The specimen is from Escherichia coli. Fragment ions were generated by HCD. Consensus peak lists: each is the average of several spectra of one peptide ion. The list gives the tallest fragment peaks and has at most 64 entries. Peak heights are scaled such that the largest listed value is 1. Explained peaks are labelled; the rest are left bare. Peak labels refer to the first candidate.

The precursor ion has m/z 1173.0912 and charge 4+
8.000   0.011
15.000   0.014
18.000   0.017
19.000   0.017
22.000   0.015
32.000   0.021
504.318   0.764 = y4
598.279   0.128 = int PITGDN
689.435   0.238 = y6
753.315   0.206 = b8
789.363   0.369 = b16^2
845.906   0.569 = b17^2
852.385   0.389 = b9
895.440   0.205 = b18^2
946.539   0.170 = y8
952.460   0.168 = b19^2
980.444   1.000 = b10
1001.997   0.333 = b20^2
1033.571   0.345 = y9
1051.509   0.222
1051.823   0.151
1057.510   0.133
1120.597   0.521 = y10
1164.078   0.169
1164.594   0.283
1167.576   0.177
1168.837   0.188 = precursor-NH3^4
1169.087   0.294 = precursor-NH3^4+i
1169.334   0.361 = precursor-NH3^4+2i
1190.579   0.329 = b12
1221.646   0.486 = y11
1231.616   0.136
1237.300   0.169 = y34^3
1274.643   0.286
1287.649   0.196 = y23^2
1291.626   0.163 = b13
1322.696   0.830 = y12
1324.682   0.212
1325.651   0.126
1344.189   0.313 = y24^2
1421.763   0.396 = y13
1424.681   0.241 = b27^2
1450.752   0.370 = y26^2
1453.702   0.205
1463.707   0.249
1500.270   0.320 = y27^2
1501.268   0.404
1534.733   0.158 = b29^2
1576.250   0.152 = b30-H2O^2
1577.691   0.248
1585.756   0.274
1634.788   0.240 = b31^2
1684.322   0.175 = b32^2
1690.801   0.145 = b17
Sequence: TAEGGAEHVQPITGDNIVNVLDDFRQAGYTVVTTSSEQGKPLFK (prob. 99%)
Chemical formula: C205H322N56O70 | Calculated mass: 4688.3358 Da | Matched intensity: 76% | Bonds covered: 21 of 43 | Protein match: Uncharacterized tRNA/rRNA methyltransferase YfiF (yfiF, P0AGJ5)